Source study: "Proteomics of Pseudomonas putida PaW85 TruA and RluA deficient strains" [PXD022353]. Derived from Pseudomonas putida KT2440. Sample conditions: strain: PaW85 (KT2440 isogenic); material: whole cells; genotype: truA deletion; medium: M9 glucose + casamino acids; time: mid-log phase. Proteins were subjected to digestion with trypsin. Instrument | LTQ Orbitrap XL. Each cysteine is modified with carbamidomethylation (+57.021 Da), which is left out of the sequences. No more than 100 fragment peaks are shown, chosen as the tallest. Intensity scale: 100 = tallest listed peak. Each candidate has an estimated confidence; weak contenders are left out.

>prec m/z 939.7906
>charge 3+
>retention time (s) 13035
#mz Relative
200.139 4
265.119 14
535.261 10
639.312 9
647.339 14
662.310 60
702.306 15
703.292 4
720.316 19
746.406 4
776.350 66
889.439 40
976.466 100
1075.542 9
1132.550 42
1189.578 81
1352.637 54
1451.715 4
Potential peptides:
1. EYAENLPLTTYAVYGGVSINPQMMR, highly likely, 90%
Formula: C125H193N31O39S2 | Calculated monoisotopic mass: 2816.3513 Da | Error: -0.5 ppm | Share of listed intensity explained: 95% | Cleavages seen: 10 of 24 | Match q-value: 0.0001 | Source protein: DEAD-box ATP-dependent RNA helicase RhpA (rhlE-I, Q88DQ7) | Location: 96-120 | Species: Pseudomonas putida | Neutral mass: 2816.350 Da | Residues the ladder does not order: E1-L6, P7-T10, Y11-A12, P21-R25
Fragment matches: y5 at 662.310 | y6 at 776.350 | y7 at 889.439 | y8 at 976.466 | y9 at 1075.542 | y11 at 1189.578 | y12 at 1352.637 | y13 at 1451.715 | b6 at 720.316 | b10 at 1132.550 | b6-H2O at 702.306 | b6-NH3 at 703.292 | a2 at 265.119 | internal PLTTYA at 647.339